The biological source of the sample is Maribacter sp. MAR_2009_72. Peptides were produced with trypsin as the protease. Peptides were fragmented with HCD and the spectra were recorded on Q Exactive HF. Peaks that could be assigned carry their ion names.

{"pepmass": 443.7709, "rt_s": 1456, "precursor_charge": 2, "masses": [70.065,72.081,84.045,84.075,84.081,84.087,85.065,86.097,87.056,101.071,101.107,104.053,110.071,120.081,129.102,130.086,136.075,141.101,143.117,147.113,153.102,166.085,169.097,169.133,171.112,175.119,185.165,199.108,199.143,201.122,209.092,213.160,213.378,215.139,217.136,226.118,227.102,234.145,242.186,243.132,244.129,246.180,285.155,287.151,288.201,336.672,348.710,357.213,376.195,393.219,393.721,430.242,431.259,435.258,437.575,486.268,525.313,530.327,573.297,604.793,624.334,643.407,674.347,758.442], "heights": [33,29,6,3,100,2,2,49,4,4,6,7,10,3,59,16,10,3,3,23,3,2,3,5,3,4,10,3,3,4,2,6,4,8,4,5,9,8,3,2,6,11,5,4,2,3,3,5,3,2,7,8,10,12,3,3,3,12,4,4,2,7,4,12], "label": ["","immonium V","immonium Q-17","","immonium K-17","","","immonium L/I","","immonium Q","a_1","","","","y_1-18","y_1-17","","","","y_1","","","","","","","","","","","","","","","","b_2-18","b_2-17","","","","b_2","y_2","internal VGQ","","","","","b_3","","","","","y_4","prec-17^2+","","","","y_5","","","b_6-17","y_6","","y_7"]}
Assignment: KDIVGQVK - very high, 99%
PTMs: none
Calculated monoisotopic mass: 885.5284 Da
Precursor mass error: -1.3 ppm
Explained intensity: 65%
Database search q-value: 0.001
Observed mass: 885.527 Da
Peptide ends: one end was not made by the enzyme